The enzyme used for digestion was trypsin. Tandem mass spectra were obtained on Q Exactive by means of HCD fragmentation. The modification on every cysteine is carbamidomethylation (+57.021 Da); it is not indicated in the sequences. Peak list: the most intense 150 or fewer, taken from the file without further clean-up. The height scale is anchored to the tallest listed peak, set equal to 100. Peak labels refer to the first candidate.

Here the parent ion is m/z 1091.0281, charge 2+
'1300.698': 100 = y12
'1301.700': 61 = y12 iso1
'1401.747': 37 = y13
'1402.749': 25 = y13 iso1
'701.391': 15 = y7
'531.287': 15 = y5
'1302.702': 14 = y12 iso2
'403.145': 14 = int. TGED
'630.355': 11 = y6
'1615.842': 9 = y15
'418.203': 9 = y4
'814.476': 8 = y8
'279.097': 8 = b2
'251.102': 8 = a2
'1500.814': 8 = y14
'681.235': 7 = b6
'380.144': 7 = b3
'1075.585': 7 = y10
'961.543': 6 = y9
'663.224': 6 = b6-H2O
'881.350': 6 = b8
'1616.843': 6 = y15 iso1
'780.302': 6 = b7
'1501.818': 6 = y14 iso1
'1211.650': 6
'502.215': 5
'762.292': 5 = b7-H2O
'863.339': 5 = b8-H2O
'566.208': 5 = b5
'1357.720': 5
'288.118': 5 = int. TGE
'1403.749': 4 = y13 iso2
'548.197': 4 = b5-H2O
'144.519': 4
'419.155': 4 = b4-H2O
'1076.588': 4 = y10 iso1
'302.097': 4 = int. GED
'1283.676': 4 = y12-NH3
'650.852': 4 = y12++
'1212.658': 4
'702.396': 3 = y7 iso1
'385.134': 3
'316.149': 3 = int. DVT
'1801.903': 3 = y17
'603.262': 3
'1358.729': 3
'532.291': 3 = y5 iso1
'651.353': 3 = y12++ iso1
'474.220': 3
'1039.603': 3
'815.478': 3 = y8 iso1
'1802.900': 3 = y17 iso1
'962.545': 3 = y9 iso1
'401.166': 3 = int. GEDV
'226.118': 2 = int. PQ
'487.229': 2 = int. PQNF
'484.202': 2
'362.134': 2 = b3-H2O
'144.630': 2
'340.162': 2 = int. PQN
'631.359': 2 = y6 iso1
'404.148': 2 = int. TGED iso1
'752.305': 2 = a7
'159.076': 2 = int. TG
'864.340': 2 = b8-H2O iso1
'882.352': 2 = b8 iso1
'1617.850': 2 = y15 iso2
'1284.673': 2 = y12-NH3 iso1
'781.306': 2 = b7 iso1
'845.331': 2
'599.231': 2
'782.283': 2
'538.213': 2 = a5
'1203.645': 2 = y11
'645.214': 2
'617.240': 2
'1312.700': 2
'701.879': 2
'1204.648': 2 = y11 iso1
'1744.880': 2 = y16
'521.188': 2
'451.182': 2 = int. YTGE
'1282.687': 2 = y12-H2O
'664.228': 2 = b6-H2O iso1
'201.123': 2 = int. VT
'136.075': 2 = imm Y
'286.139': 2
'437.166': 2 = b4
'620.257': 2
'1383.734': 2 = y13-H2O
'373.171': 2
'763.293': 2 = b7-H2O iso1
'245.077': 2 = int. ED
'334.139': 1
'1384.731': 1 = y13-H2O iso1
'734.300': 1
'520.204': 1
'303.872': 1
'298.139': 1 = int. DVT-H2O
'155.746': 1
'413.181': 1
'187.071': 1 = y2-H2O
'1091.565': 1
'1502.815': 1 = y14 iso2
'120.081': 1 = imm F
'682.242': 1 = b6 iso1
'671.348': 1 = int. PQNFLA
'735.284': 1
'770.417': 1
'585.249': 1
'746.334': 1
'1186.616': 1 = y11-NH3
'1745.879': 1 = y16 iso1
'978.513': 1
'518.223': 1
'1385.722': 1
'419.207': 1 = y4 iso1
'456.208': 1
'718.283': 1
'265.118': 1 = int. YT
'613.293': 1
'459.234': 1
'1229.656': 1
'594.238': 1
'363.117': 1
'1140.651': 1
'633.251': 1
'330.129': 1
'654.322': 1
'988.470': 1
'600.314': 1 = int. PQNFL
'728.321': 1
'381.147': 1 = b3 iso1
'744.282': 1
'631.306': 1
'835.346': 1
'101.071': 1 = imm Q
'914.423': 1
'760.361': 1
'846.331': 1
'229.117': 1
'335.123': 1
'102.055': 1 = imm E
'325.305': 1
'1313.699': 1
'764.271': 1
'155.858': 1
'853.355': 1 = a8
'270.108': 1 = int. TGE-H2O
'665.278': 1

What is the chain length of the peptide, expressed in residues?
Residues: 20.

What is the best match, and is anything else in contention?
#1 DYTGEDVTPQNFLAVLRGDA [0.99]

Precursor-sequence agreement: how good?
Computed m/z 1091.0266, giving +1.4 ppm error.

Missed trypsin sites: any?
missed=1; after R17.

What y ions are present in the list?
y4, y5, y6, y7, y8, y9, y10, y11, y12, y13, y14, y15, y16 and y17.

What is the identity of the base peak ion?
That's y12 at m/z 1300.698, in other words the last 12 residues (PQNFLAVLRGDA), charge 1+.